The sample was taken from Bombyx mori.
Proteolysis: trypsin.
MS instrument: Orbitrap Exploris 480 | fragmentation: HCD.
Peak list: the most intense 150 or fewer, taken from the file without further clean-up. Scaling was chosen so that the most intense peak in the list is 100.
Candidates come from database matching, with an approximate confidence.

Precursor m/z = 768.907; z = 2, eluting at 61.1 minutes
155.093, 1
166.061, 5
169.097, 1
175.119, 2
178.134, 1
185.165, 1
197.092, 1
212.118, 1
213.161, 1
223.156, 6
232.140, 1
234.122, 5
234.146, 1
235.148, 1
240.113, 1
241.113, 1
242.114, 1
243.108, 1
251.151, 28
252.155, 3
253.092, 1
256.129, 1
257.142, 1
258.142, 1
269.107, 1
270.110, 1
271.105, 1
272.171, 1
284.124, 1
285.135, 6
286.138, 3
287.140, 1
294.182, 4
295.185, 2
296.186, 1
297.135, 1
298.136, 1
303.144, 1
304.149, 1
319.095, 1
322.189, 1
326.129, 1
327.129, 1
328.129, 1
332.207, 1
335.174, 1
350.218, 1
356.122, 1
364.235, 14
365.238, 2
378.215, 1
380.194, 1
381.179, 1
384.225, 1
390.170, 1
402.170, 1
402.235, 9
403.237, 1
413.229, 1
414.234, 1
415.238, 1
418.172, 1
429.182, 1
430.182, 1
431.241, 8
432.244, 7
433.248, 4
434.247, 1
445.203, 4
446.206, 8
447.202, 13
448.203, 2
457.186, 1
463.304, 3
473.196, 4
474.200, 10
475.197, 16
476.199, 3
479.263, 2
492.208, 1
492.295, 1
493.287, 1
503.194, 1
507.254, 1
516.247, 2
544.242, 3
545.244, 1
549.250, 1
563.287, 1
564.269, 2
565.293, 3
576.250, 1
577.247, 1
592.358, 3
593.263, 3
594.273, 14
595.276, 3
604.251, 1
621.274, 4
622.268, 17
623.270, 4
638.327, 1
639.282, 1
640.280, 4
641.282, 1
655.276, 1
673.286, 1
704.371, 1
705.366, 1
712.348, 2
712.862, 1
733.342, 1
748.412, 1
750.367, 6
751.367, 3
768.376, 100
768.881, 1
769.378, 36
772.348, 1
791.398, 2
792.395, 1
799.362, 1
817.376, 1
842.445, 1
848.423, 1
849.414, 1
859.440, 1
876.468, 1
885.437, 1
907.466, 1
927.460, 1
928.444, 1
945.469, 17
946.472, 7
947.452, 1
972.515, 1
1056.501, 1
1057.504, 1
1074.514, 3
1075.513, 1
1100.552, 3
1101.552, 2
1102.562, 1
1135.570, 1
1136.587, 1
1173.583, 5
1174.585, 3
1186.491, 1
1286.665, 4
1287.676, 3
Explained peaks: 223.156 (a2), 234.146 (y2), 251.151 (b2), 252.155 (b2 13C), 256.129 (PAS internal), 284.124 (EPG internal), 350.218 (HIV internal), 364.235 (b3), 365.238 (b3 13C), 381.179 (EPGP internal), 384.225 (y4-H2O), 390.170 (PEY internal), 402.235 (y4), 403.237 (y4 13C), 463.304 (b4), 479.263 (HIVE internal), 544.242 (PGPEY internal), 545.244 (PGPEY internal 13C), 565.293 (y5), 791.398 (y7), 792.395 (y7 13C), 848.423 (y8), 927.460 (y9-H2O), 928.444 (y9-NH3), 945.469 (y9), 946.472 (y9 13C), 972.515 (b9), 1056.501 (y10-H2O), 1057.504 (y10-H2O 13C), 1074.514 (y10), 1075.513 (y10 13C), 1135.570 (b10), 1173.583 (y11), 1174.585 (y11 13C), 1286.665 (y12), 1287.676 (y12 13C)
First choice: LHIVEPGPEYPASK
Probability: 99%
Alternatives: none
Mods: none
Chemical formula: C71H109N17O21
Intensity explained: 26%